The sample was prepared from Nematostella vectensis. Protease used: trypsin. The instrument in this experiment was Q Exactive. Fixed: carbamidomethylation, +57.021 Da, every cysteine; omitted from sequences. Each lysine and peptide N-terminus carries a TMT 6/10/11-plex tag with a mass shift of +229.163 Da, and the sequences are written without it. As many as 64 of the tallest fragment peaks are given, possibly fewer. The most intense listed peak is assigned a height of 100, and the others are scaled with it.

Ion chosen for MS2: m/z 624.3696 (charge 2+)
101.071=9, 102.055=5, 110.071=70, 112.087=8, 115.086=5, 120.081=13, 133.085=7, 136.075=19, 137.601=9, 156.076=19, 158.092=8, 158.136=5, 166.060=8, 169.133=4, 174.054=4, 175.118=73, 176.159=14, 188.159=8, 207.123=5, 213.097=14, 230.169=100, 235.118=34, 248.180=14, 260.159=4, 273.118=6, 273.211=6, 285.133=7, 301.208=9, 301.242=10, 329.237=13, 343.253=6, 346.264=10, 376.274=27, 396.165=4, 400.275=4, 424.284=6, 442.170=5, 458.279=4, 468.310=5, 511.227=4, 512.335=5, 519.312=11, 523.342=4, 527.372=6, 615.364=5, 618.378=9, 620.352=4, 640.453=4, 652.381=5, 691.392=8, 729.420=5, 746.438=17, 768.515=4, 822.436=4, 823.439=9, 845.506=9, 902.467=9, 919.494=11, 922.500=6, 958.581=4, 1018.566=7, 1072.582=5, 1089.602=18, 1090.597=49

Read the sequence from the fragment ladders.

Precursor (2+) at m/z 624.3696: neutral mass 1246.725 Da.

Here is the y series, read from the C-terminus and starting from water plus a proton (19.018):
y1 175.118: +156.100 = R
y(n) 729.420: +554.302 = a gap that this step does not resolve
y(n) 919.494: +190.074 = W(+3.99)
From the end of the y ladder to the whole peptide (MH+): 328.24 = V with the terminal +229.16

b ladder (N-terminus first), start = proton (1.007):
b1 329.237: +328.230 = V with the terminal +229.16
b2 519.312: +190.075 = W(+3.99)
b3 618.378: +99.066 = V
b4 746.438: +128.060 = Q
b5 845.506: +99.068 = V
b6 958.581: +113.075 = L/I
Interval from the last b ion to the full peptide (MH+ less H2O): 271.14 = possibly D + R

Across the two ladders, b 958.581 to the complement of y 175.118: 115.04 = D

Matched to VW[+3.9949]VQVLDR, 1246.724 Da calc. Caveat: nothing in these steps tells L from I.

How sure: 0.90
Fragment ions: 101.07 [immonium Q]; 112.09 [immonium R-NH3]; 158.09 [y1-NH3]; 175.12 [y1]; 230.17 [whole tag]; 273.12 [y2-NH3]; 301.24 [a1]; 329.24 [b1]; 519.31 [b2]; 615.36 [p-H2O++]; 618.38 [b3]; 729.42 [y6]; 746.44 [b4]; 845.51 [b5]; 902.47 [y7-NH3]; 919.49 [y7]; 958.58 [b6]